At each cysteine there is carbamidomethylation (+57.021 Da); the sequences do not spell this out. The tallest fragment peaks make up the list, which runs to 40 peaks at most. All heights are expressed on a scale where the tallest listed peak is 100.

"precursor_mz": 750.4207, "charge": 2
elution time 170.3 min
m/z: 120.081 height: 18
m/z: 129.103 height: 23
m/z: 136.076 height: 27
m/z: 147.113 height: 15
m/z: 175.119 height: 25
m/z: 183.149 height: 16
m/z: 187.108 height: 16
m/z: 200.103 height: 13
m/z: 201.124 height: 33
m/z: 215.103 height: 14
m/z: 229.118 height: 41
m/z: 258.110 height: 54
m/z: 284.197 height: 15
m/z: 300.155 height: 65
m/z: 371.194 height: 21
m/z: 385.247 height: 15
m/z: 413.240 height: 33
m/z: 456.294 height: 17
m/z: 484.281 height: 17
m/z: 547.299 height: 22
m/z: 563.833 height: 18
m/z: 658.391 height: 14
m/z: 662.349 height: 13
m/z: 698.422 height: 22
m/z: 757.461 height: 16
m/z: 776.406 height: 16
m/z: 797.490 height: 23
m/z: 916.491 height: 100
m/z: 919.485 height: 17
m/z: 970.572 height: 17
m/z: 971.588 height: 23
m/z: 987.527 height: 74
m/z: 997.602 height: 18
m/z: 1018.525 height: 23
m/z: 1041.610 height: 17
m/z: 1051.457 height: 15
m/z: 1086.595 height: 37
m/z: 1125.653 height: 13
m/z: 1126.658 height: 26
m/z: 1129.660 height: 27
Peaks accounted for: 147.113 (y1), 658.391 (y6), 757.461 (y7), 971.588 (y9), 1129.660 (y11), 258.110 (b3), 371.194 (b4), 129.103 (y1-H2O)
Best candidate: AADLGTTLVNGLVQK (confidence 90%)
Modifications: none; Mass error: -5.8 ppm; Bond coverage: 6 of 14; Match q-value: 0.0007; Precursor neutral mass: 1498.827 Da; Order taken from the database: A1-D3, G5-T6, T7-L8, N10-Q14

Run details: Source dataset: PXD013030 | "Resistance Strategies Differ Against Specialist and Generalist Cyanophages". Sample details: organism: Synechococcus; treatment: cyanophage infection. Peptides were generated by digestion with trypsin. Run on Q Exactive, fragmented with HCD.